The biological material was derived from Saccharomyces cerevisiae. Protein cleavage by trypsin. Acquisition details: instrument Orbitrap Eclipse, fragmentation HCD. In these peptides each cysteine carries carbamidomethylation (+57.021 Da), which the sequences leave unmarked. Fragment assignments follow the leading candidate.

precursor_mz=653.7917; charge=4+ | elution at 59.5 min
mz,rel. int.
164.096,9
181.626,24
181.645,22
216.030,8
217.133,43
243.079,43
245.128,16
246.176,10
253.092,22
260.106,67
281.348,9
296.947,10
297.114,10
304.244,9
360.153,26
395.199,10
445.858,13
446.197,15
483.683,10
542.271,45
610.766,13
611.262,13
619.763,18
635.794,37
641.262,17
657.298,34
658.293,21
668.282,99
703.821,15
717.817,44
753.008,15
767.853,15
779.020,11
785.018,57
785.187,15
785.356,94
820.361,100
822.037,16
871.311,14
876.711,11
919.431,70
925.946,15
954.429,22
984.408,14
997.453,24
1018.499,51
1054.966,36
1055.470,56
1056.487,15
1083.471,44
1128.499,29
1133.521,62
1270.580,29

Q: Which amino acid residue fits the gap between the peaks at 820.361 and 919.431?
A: Taking the difference yields 99.070, in agreement with valine (V), residue mass 99.068.

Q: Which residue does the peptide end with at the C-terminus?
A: Arginine, symbol R.

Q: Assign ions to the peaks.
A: 395.199 (y3) | 542.271 (y4) | 657.298 (y5) | 820.361 (y6) | 919.431 (y7) | 1018.499 (y8) | 1133.521 (y9) | 1270.580 (y10) | 635.794 (y10++) | 997.453 (y17++) | 1054.966 (y18++) | 1128.499 (y19++) | 785.018 (y20+++) | 260.106 (b2) | 243.079 (b2-NH3) | 217.133 (internal PF-CO) | 245.128 (internal PF) | 253.092 (internal HD) | 360.153 (internal PFD) | 641.262 (internal PFDSGH) | 785.356 (y20+++ M+1) | 1055.470 (y18++ M+1)

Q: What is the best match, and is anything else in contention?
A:
1. MQPFDSGHDDLVHDVVYDFYGR (0.99)

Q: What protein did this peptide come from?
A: Nucleoporin SEH1 (SEH1, P53011), residues 1 to 22.